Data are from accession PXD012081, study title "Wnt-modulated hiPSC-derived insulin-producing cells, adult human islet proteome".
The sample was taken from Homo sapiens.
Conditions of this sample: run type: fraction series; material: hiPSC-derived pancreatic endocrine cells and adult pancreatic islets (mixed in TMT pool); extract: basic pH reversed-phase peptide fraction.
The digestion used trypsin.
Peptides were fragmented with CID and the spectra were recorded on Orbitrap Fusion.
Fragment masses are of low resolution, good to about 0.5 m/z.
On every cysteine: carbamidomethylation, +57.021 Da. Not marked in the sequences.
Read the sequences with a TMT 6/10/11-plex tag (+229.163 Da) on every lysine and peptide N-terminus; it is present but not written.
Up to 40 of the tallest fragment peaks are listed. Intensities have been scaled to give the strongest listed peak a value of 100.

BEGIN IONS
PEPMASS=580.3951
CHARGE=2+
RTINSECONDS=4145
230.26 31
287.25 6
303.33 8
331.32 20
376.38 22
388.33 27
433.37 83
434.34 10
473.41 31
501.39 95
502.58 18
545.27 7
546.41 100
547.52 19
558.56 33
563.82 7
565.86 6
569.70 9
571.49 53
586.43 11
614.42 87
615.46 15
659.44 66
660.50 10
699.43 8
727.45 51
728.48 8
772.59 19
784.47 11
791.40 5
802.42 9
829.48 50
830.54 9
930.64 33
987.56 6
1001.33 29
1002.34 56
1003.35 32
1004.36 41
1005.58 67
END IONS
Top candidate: TGLIIGK 99%
PTMs: only the fixed ones
Theoretical neutral mass: 1158.7742 Da
Precursor mass error: +1.3 ppm
Intensity explained: 69%
Bonds covered: 6 of 6
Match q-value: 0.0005
Protein's organism: Homo sapiens
Observed mass: 1158.776 Da
Residues whose order the peaks leave open: none
Peak assignments:
- 376.38: y1
- 433.37: y2
- 546.41: y3
- 659.44: y4
- 772.59: y5
- 829.48: y6
- 331.32: b1
- 388.33: b2
- 501.39: b3
- 614.42: b4
- 727.45: b5
- 784.47: b6
- 303.33: a1
- 473.41: a3
- 586.43: a4
- 699.43: a5
- 571.49: precursor-H2O²⁺
- 434.34: y2+i
- 502.58: b3+i
- 547.52: y3+i
- 615.46: b4+i
- 660.50: y4+i
- 728.48: b5+i
- 830.54: y6+i